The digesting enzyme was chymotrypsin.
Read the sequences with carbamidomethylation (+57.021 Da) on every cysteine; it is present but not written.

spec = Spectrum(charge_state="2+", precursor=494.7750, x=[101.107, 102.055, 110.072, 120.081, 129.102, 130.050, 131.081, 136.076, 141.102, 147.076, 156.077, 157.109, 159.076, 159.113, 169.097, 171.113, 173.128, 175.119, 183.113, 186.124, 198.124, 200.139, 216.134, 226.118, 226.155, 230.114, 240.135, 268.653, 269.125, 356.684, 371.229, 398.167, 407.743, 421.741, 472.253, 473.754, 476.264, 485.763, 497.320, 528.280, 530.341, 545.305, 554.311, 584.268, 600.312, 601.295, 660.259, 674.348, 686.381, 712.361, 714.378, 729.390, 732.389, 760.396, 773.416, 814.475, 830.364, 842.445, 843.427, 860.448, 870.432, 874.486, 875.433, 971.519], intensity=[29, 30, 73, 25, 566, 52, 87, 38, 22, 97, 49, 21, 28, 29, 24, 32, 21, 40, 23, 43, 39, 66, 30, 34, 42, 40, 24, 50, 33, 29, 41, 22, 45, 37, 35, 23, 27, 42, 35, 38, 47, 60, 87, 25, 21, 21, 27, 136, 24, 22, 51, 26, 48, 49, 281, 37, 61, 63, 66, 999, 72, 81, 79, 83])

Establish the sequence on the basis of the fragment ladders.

The precursor appears at m/z 494.7750 with charge 2+; its neutral mass is 987.535 Da.

From the C-terminus, the y series, with water plus one proton (19.018) as its origin:
y1 147.076: +128.058 = Q
y? 545.305: +398.229 = an unread stretch
y? 674.348: +129.043 = E
y? 773.416: +99.068 = V
y? 860.448: +87.032 = S
Going from the last y ion to the whole peptide (MH+): 128.09 = K

The b series goes from the N-terminus, and its starting value is a proton (1.007):
b2 216.134: +215.127 = a gap that may be K + S (this step gives no order)
b? 729.390: +513.256 = an unread stretch
From the final b ion to the whole peptide (MH+ minus water): 241.14 = a gap that may be L/I + Q (this step gives no order)

Given the precursor mass, the b ion at 729.390 and the y ion at 545.305 break bonds that are 285.14 apart: a gap that may be E + R, or V + W (this step gives no order)
Given the precursor mass, the b ion at 729.390 and the y ion at 147.076 break bonds that are 113.08 apart: L/I

Putting the steps together: KSVE{285.14}LQ. This is not a full sequence. L is written for L/I.

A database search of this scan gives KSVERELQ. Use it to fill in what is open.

285.14 = RE (calculated 285.144)
Total: 987.535 Da calculated, 987.535 Da from the precursor.

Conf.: confident, 99%
Annotation: y1 (147.08), y4 (545.31), y5 (674.35), y6 (773.42), y7 (860.45), b2 (216.13), b6 (729.39), b7²⁺ (421.74), y1-NH3 (130.05), y4-NH3 (528.28), y7-H2O (842.45), y7-NH3 (843.43), b2-H2O (198.12), b6-NH3 (712.36), b6-NH3²⁺ (356.68), a1 (101.11), int SVER (472.25), imm E (102.06)